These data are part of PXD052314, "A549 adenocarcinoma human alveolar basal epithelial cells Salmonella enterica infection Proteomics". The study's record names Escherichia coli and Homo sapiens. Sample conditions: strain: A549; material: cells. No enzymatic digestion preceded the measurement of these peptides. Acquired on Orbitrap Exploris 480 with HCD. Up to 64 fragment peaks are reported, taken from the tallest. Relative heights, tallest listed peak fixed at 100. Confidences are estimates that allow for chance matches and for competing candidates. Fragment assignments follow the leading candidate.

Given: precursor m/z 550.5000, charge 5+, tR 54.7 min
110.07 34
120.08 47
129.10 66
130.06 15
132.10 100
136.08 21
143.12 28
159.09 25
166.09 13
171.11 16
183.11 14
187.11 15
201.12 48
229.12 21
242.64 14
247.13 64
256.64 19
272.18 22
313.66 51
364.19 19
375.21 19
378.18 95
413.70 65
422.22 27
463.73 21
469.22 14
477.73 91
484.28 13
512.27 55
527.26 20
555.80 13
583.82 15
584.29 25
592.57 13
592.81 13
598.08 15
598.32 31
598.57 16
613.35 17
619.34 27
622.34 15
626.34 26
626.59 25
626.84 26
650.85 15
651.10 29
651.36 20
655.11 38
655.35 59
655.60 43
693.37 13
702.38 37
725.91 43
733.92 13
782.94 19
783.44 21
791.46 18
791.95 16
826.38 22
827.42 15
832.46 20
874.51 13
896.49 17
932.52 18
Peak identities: {"y1 +L": 132.10, "y2 +D": 247.13, "y13++": 791.46, "b3 +RAF": 375.21, "b4 +H": 512.27, "b4++": 256.64, "b5++ +N": 313.66, "b6++ +E": 378.18, "b7++ +A": 413.70, "b8++ +Q": 477.73, "b9++ +V": 527.26, "b11+++ +NP": 422.22, "y2-H2O": 229.12, "y12-H2O++": 733.92, "y13-NH3++": 782.94, "b8-NH3++": 469.22, "a4": 484.28, "int IG-CO": 143.12, "int IG": 171.11, "immonium H": 110.07, "immonium F": 120.08, "immonium W": 159.09, "y13-NH3++ isotope": 783.44}
Possible sequences:
- RAFHNEAQVNPERKNLKWIGLDL - confident, 99%
Bond coverage: 11 of 22
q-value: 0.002
From protein: T-complex protein 1 subunit alpha (TCP1, P17987)
Protein's organism: Homo sapiens
Order not fixed by the main ion series: R1-F3, E12-L21